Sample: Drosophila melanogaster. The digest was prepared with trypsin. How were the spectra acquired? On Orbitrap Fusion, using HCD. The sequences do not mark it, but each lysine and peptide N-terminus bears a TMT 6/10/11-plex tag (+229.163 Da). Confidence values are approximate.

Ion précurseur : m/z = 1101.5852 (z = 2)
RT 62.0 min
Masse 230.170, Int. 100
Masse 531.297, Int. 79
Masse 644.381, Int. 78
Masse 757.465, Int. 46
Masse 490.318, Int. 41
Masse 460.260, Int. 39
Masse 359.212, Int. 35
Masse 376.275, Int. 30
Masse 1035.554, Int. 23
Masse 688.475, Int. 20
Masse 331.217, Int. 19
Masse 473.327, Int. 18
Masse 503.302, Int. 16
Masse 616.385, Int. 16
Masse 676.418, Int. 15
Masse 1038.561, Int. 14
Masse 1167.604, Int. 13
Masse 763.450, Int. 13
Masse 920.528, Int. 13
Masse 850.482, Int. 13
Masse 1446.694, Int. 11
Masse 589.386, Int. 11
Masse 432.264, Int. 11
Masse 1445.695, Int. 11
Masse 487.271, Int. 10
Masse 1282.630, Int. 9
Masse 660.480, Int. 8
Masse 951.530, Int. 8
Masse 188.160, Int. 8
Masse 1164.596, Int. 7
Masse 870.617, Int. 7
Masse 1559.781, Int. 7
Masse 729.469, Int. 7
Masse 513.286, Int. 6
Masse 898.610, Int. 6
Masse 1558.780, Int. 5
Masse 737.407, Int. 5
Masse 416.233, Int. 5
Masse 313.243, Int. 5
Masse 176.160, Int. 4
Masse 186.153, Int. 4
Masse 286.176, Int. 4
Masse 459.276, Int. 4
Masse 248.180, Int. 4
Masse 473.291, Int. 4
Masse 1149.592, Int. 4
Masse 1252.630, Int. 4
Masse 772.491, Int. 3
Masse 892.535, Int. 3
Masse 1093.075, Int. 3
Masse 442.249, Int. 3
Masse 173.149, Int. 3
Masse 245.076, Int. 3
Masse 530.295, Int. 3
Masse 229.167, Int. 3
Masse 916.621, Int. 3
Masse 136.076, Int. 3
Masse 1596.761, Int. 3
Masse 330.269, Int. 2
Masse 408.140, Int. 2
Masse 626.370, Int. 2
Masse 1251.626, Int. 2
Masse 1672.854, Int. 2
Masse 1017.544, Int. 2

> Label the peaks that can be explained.
376.275 -> y1 | 490.318 -> y2 | 589.386 -> y3 | 676.418 -> y4 | 763.450 -> y5 | 850.482 -> y6 | 951.530 -> y7 | 1038.561 -> y8 | 1167.604 -> y9 | 1282.630 -> y10 | 1445.695 -> y11 | 1558.780 -> y12 | 359.212 -> b1 | 460.260 -> b2 | 531.297 -> b3 | 644.381 -> b4 | 757.465 -> b5 | 920.528 -> b6 | 1035.554 -> b7 | 1164.596 -> b8 | 1251.626 -> b9 | 473.291 -> y2-NH3 | 1149.592 -> y9-H2O | 442.249 -> b2-H2O | 513.286 -> b3-H2O | 626.370 -> b4-H2O | 1017.544 -> b7-H2O | 331.217 -> a1 | 432.264 -> a2 | 503.302 -> a3 | 616.385 -> a4 | 729.469 -> a5 | 892.535 -> a6 | 1093.075 -> precursor-NH3++ | 245.076 -> DE internal | 286.176 -> TAL internal | 408.140 -> YDE internal | 136.076 -> imm Y | 230.170 -> tag ion | 1252.630 -> b9 M+1 | 1446.694 -> y11 M+1 | 1559.781 -> y12 M+1

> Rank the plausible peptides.
ETALLYDESTSSSVNK
ID confidence: very strong
Not ruled out: -

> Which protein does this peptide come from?
glutamyl aminopeptidase (CG8775, Q86P55), residues 435 to 450; it is shared, with other genes numbering 4.

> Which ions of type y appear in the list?
y1, y2, y3, y4, y5, y6, y7, y8, y9, y10, y11 and y12.

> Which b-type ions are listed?
b1, b2, b3, b4, b5, b6, b7, b8 and b9.

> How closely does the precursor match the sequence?
Referenced to the computed m/z of 1101.5807, the error is +4.1 ppm.